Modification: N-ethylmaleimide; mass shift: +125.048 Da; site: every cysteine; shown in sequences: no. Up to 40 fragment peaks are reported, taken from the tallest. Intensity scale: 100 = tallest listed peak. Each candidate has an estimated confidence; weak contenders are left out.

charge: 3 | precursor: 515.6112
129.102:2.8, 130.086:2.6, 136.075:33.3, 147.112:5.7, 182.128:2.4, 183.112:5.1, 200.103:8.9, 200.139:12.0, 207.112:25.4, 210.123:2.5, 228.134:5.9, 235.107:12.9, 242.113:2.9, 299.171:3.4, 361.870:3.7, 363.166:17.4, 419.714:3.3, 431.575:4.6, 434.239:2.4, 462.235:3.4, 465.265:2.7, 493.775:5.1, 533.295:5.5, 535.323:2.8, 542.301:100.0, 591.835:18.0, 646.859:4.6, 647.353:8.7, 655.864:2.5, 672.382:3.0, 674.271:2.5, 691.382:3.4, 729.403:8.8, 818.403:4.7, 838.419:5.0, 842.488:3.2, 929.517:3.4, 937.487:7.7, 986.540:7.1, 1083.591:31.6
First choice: YAQVPGSLGHAFAVK (confidence 99%)
Formula: C72H109N19O19
Theoretical neutral mass: 1543.8147 Da
Error: -1.9 ppm
Matched intensity: 89%
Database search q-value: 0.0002
Protein's organism: Rhodotorula toruloides
Neutral mass: 1543.812 Da
Order taken from the database: A11-V14
Ions assigned: 129.10: y1-H2O+ | 130.09: y1-NH3+ | 136.08: immonium Y | 147.11: y1+ | 200.10: int AQ | 200.14: int QV-CO | 207.11: a2+ | 228.13: int QV | 235.11: b2+ | 242.11: int PGS | 299.17: int AQV | 363.17: b3+ | 434.24: a4+ | 462.24: b4+ | 465.27: y9++ | 493.78: y10++ | 533.30: y11-H2O++ | 535.32: y5+ | 542.30: y11++ | 591.84: y12++ | 646.86: y13-H2O++ | 647.35: y13-NH3++ | 655.86: y13++ | 672.38: y6+ | 691.38: y14++ | 729.40: y7+ | 842.49: y8+ | 929.52: y9+ | 986.54: y10+ | 1083.59: y11+

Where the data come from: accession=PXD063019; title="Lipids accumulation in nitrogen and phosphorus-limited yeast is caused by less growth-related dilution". The study covers Yarrowia lipolytica and Rhodotorula toruloides. The peptides come from proteins digested with trypsin. Dissociation method: HCD.